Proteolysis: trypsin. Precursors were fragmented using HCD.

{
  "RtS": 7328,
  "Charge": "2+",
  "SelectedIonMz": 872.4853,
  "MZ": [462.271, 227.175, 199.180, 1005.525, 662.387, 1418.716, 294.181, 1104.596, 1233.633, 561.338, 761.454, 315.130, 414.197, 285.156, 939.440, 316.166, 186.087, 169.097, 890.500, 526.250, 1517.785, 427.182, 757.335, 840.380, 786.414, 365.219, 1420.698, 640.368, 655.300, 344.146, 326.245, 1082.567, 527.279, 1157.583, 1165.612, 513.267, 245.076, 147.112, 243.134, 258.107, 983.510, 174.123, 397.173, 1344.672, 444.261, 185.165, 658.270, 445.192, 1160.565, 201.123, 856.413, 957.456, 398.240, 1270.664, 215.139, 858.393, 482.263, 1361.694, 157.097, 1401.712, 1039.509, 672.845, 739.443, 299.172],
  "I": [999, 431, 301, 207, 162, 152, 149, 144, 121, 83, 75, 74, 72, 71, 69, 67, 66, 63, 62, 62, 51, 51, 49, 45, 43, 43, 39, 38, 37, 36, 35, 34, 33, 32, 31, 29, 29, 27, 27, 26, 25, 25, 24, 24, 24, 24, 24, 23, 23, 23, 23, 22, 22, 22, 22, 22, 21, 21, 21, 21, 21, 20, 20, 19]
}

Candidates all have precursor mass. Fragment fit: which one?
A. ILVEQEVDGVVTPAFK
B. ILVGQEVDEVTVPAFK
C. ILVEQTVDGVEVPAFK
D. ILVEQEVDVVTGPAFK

Candidate B: ILVGQEVDEVTVPAFK. Number of matched b and y ions: 12 for A, 20 for B, 9 for C and 8 for D.

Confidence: fairly high, 90%
Annotated peaks:
| m/z | ion |
|---|---|
| 147.112 | y1+ |
| 294.181 | y2+ |
| 365.219 | y3+ |
| 462.271 | y4+ |
| 561.338 | y5+ |
| 662.387 | y6+ |
| 761.454 | y7+ |
| 890.500 | y8+ |
| 1005.525 | y9+ |
| 1104.596 | y10+ |
| 1233.633 | y11+ |
| 1361.694 | y12+ |
| 1418.716 | y13+ |
| 1517.785 | y14+ |
| 227.175 | b2+ |
| 326.245 | b3+ |
| 640.368 | b6+ |
| 739.443 | b7+ |
| 983.510 | b9+ |
| 1082.567 | b10+ |
| 444.261 | y4-H2O+ |
| 1344.672 | y12-NH3+ |
| 672.845 | y12-NH3++ |
| 1165.612 | b11-H2O+ |
| 199.180 | a2+ |
| 157.097 | VG internal |
| 169.097 | PA internal |
| 186.087 | GQ internal |
| 201.123 | VT internal |
| 245.076 | DE internal |
| 258.107 | QE internal |
| 285.156 | VGQ internal |
| 315.130 | GQE internal |
| 316.166 | PAF internal |
| 344.146 | EVD internal |
| 398.240 | LVGQ internal |
| 414.197 | VGQE internal |
| 445.192 | DEVT internal |